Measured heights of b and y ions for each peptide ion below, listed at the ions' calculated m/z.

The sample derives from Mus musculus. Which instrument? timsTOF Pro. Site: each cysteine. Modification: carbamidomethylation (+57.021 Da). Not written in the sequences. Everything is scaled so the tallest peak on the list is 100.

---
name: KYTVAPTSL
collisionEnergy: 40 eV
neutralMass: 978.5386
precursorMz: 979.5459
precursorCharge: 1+
mz: [417.234,488.271,492.282,563.319,587.340,660.372,688.388,761.419,848.451,851.451]
intensity: [35,72,37,100,43,74,23,66,27,64]
assignment: ["y4","y5","b4","b5","y6","b6","y7","b7","b8","y8"]

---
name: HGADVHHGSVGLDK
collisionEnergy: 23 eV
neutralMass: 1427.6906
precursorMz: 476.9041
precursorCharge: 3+
mz: [309.143,377.673,381.152,406.717,432.245,449.699,475.246,524.780,527.744,584.286,617.279,618.346,641.800,646.323,675.367,812.426]
intensity: [30,35,44,77,34,75,54,70,58,19,100,46,85,58,37,64]
assignment: ["b6++","b7++","b4","y8++","y4","b9++","y9++","y10++","b11++","b12++","b6","y6","b13++","y13++","y7","y8"]

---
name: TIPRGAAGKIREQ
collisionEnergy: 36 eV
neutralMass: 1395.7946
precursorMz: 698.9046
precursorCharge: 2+
mz: [468.293,525.314,673.399,730.421,801.458,852.505,929.516]
intensity: [100,61,44,34,59,66,31]
assignment: ["b4","b5","y5","y6","y7","b9","y9"]

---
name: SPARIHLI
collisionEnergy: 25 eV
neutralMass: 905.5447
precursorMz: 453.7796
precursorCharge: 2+
mz: [382.245,412.230,495.329,525.314,651.430,662.373,722.467,775.457,819.520]
intensity: [58,40,17,53,18,100,44,33,17]
assignment: ["y3","b4","y4","b5","y5","b6","y6","b7","y7"]

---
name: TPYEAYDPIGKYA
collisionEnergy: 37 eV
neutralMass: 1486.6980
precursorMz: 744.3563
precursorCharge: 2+
mz: [438.235,551.319,562.251,648.372,725.314,763.398,840.341,997.499,1050.478]
intensity: [100,28,25,62,86,94,11,49,57]
assignment: ["y4","y5","b5","y6","b6","y7","b7","y9","b9"]

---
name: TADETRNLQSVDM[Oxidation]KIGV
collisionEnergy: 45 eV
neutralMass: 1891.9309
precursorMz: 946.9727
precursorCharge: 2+
mz: [416.287,563.322,674.310,678.349,777.417,788.353,864.450,901.437,992.508,1029.496]
intensity: [56,100,24,24,57,19,54,43,55,59]
assignment: ["y4","y5","b6","y6","y7","b7","y8","b8","y9","b9"]

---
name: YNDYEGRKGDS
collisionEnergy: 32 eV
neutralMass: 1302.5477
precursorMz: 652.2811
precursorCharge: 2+
mz: [393.140,562.294,619.316,685.246,748.358,898.369,911.422,1026.449,1026.464]
intensity: [75,61,82,31,100,63,36,69,48]
assignment: ["b3","y5","y6","b5","y7","b7","y8","y9","b8"]

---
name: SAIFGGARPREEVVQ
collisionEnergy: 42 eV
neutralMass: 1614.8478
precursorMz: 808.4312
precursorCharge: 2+
mz: [345.213,419.229,474.256,476.250,533.272,603.298,604.309,759.400,760.410,856.452,857.463,1012.553,1013.564]
intensity: [42,100,100,55,47,54,37,38,96,100,46,65,12]
assignment: ["y3","b4","y4","b5","b6","y5","b7","y6","b8","y7","b9","y8","b10"]

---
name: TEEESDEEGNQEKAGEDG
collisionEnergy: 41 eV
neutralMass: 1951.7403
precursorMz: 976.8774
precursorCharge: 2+
mz: [377.130,448.167,576.262,691.242,705.305,833.364,949.327,1004.428]
intensity: [62,64,55,36,12,44,52,100]
assignment: ["y4","y5","y6","b6","y7","y8","b8","y10"]

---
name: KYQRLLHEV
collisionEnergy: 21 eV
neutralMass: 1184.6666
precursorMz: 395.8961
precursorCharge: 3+
mz: [384.188,420.224,447.761,470.280,529.293,534.801,576.325,610.356,689.409,766.457,802.493]
intensity: [17,19,53,91,100,50,32,17,14,19,13]
assignment: ["y3","b3","y7++","b7++","y8++","b8++","b4","y5","b5","y6","b6"]

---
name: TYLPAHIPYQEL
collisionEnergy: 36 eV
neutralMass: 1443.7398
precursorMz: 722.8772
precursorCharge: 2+
mz: [378.202,546.292,552.266,649.319,683.351,762.403,796.435,899.462,1056.551,1067.552]
intensity: [69,70,10,100,78,64,53,28,26,42]
assignment: ["b3","b5","y4","y5","b6","y6","b7","y7","b9","y9"]